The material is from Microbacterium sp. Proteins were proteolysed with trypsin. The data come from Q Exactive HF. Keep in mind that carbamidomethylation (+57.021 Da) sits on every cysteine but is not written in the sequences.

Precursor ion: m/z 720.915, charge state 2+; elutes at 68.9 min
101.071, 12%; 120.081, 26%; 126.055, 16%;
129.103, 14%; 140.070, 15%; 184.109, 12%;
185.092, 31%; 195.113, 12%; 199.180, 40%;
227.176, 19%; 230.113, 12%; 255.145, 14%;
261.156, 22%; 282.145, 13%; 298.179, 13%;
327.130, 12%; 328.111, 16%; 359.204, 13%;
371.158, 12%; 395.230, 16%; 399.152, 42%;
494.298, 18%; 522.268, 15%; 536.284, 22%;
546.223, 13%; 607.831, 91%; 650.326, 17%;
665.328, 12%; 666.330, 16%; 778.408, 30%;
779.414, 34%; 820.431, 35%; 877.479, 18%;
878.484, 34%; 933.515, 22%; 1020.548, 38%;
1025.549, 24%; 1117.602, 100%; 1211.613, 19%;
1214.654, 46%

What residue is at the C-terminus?
Residue: arginine (R).

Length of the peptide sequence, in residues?
Number of residues: 13.

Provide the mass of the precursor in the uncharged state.
1439.815 Da, where the mass equals 2 times (m/z − 1.00728).

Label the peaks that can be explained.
{"y_3": 359.204, "y_4": 522.268, "y_5": 650.326, "y_7": 820.431, "y_8": 933.515, "y_9": 1020.548, "y_10": 1117.602, "y_11": 1214.654, "y_11^2": 607.831, "b_2": 227.176, "y_2-NH3": 255.145, "a_2": 199.180, "int. PS": 185.092, "int. PP": 195.113, "int. PPS": 282.145, "int. PSL": 298.179, "int. LPPS": 395.230, "int. PPSLV": 494.298, "imm(Q)": 101.071}

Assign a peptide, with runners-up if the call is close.
* LLPPSLVAQYSPR: 0.99
Probable co-eluting peptide: QTDAFVLEFQGGK [z=2] - b_2 230.113, y_3 261.156, y_5 536.284, y_6 665.328, y_7 778.408, y_8 877.479